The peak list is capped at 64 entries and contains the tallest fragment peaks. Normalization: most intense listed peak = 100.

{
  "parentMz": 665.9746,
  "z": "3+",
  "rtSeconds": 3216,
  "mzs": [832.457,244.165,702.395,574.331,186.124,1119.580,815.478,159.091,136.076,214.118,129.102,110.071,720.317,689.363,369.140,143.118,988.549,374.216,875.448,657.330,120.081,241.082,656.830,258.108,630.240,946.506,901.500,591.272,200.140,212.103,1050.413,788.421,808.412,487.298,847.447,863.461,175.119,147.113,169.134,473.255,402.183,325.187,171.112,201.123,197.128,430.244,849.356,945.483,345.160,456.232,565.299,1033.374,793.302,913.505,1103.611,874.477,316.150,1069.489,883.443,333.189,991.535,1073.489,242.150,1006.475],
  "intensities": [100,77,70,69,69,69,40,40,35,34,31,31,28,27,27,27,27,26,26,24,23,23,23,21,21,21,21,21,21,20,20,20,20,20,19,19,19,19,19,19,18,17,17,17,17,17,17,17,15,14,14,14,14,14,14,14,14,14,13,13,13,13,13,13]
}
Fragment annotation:
175.119,y1
374.216,y3
487.298,y4
574.331,y5
702.395,y6
815.478,y7
946.506,y8
258.108,b2
630.240,b5
793.302,b6
1050.413,b8
241.082,b2-NH3
369.140,b3-NH3
1033.374,b8-NH3
136.076,imm. Y
Putative peptide: QEQEDYQEMLQSLAQR
Estimated confidence: confident
Next best: none
Formula: C82H130N24O32S | Calculated monoisotopic mass: 1994.9004 Da | Precursor mass error: +0.8 ppm | Matched intensity: 27% | Bonds covered: 10 of 15 | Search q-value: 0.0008 | Observed mass: 1994.902 Da | Order not shown by the fragments: Q1-E2, Q3-D5, Q7-E8, A14-Q15

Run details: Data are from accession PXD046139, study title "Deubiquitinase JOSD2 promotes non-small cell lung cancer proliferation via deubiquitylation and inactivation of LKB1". Material from Homo sapiens was analysed. Experimental condition: material: cell lysate affinity pull-down. The peptides result from digestion with trypsin. Instrument: Q Exactive Plus (fragmentation by HCD).